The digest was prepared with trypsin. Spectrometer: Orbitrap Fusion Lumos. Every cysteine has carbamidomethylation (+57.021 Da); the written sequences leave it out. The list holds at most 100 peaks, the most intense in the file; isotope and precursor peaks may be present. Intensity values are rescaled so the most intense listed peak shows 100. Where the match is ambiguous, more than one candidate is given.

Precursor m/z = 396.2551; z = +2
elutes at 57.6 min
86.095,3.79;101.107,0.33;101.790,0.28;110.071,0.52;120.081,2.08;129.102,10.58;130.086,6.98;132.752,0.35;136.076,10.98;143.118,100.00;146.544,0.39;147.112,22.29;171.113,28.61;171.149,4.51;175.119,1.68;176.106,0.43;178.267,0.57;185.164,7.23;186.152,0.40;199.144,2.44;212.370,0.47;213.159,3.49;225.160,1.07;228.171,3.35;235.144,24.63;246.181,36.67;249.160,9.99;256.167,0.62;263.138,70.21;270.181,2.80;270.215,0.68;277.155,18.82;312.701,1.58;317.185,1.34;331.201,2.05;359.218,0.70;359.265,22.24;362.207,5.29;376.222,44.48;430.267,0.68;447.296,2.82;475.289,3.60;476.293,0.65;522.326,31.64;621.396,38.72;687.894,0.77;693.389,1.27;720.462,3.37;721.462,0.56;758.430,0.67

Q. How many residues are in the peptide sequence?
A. Length: 7 residues.

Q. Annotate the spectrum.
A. 147.112 = y1 +K | 246.181 = y2 +V | 359.265 = y3 +I | 522.326 = y4 +Y | 621.396 = y5 +V | 720.462 = y6 +V | 171.113 = b2 +AV | 270.181 = b3 +V | 129.102 = y1-H2O | 130.086 = y1-NH3 | 228.171 = y2-H2O | 143.118 = a2 | 171.149 = internal-VV-CO | 185.164 = internal-IV-CO | 199.144 = internal-VV | 213.159 = internal-IV | 235.144 = internal-VY-CO | 249.160 = internal-YI-CO | 263.138 = internal-VY | 277.155 = internal-YI | 362.207 = internal-VVY | 376.222 = internal-VYI | 475.289 = internal-VVYI | 86.095 = L/I immonium | 101.107 = K immonium | 136.076 = Y immonium | 476.293 = internal-VVYI isotope | 721.462 = y6 isotope

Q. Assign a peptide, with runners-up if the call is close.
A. AVVYIVK
Est. probability: 99%